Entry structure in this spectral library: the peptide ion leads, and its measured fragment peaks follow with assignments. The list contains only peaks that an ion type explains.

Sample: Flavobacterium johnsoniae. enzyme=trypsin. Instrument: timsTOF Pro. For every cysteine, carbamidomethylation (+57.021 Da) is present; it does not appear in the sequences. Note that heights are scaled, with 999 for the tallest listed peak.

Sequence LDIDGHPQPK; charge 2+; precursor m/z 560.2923
229.119/278 <b2>
244.164/229 <y2>
457.228/61 <b4>
469.276/889 <y4>
503.748/146 <y9^2>
606.338/96 <y5>
623.312/142 <a6>
651.309/234 <b6>
663.363/214 <y6>
778.386/664 <y7>
874.446/73 <y8-NH3>
891.465/999 <y8>
1006.501/57 <y9>
1119.582/900 <parent>
Confidence: 99%